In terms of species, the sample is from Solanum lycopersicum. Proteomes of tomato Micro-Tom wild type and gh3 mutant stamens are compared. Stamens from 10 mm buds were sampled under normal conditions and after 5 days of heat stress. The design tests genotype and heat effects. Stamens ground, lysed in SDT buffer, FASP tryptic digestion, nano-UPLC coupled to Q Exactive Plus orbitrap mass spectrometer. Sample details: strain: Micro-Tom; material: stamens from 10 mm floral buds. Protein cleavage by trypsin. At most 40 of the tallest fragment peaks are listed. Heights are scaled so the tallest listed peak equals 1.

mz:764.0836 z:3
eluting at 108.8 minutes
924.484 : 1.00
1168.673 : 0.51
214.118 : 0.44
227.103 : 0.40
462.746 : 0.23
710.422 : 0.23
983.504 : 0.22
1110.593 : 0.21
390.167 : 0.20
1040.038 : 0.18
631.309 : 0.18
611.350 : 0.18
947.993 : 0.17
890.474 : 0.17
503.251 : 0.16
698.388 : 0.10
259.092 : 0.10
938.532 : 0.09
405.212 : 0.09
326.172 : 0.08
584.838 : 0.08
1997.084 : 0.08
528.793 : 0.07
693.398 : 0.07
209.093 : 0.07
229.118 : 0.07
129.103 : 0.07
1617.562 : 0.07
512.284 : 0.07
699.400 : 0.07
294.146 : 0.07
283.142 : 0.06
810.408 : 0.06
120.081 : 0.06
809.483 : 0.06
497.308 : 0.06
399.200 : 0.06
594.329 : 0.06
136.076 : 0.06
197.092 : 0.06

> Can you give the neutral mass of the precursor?
First m/z − 1.00728, then × 3: 2289.229 Da.

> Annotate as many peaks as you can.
{"Imm-F": 120.081, "y_1-18": 129.103, "Imm-Y": 136.076, "b_2-17": 197.092, "PE-18 internal": 209.093, "b_2": 214.118, "PE internal": 227.103, "VE internal": 229.118, "EE internal": 259.092, "VPE internal": 326.172, "PEY internal": 390.167, "NVNA internal": 399.200, "y_3-17": 405.212, "y_7^2+": 462.746, "PEYL internal": 503.251, "y_8^2+": 512.284, "b_6-17": 594.329, "b_6": 611.350, "PEYLQ internal": 631.309, "b_7-17": 693.398, "y_5": 698.388, "b_7": 710.422, "b_8": 809.483, "y_6-17": 810.408, "y_7": 924.484, "b_9": 938.532, "y_9": 1110.593, "b_18": 1997.084}

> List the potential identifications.
VNVNALVVEELSVPEYLQFK
P(correct): 99%

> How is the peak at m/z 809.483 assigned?
m/z 809.483 is labelled b_8, which refers to the first 8 residues (VNVNALVV), charge 1+.

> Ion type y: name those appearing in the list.
y5, y7, y8 and y9.